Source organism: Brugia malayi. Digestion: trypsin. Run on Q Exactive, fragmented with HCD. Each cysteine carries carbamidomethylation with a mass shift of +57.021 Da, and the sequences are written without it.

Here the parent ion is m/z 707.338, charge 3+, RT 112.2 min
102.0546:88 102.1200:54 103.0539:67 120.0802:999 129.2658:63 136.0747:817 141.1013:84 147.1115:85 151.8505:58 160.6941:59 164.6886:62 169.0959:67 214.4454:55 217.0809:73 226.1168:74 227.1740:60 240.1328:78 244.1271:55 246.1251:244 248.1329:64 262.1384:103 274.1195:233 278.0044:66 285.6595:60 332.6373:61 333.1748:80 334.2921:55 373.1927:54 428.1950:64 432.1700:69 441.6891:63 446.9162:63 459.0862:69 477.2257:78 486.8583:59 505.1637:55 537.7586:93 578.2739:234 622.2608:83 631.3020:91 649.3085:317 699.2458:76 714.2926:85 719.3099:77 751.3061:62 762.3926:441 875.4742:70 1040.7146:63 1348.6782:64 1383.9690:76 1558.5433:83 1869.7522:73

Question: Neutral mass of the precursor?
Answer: 2118.992 Da. Working: subtract the proton mass 1.00728 from the m/z, then multiply by 3.

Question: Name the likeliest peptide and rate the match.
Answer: CLSFNPYSEFILATGSADK - 0.99

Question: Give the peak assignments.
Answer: [(120.0802, "immonium F"), (136.0747, "immonium Y"), (762.3926, "y8+"), (649.3085, "y7+"), (246.1251, "a2+"), (578.2739, "y6+"), (274.1195, "b2+"), (262.1384, "y2+"), (631.3020, "y7-H2O+"), (102.0546, "immonium E"), (147.1115, "y1+"), (622.2608, "b5+"), (333.1748, "y3+"), (477.2257, "y5+"), (719.3099, "b6+"), (217.0809, "internal-SE"), (875.4742, "y9+"), (227.1740, "internal-IL"), (244.1271, "y2-H2O+")]

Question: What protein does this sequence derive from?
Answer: Probable histone-binding protein lin-53 (bma-lin-53, A0A0K0IYK4), residues 273 to 291.